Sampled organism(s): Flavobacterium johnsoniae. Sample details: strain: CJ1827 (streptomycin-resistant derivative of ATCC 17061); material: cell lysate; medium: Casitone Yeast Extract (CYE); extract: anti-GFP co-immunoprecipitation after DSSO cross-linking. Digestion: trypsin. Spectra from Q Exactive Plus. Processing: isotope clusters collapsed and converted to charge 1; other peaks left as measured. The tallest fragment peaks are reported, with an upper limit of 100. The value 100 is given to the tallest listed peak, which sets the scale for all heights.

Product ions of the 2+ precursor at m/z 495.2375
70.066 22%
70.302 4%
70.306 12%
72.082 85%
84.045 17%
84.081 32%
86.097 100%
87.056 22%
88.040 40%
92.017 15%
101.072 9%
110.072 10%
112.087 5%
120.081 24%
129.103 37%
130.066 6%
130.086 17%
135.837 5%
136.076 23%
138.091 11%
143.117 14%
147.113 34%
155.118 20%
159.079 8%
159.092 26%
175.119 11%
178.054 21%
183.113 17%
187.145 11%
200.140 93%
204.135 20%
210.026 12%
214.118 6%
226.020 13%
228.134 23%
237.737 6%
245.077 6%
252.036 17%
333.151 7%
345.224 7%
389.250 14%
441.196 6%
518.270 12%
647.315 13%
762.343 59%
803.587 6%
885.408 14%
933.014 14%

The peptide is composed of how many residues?
It has 8 residues.

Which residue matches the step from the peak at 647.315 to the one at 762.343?
It works out to 115.028, which fits aspartate (D) (residue mass 115.027).

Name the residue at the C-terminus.
That is lysine (K).

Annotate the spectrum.
immonium L/I	86.097
a2	200.140
y6	762.343
immonium D	88.040
y1-H2O	129.103
y1	147.113
immonium K-NH3	84.081
immonium W	159.092
b2	228.134
a1	87.056
y2	204.135
y1-NH3	130.086
immonium E-H2O	84.045
y5	647.315
y4	518.270
immonium Q	101.072
int(DE)	245.077

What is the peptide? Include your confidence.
{"NLDEWQGK": "99%"}

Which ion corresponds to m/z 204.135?
The ion y2 gives the peak at m/z 204.135; it corresponds to the last 2 residues (GK), charge 1+.

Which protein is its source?
alpha-L-fucosidase (Fjoh_2040, A5FIA5), residues 38 to 45.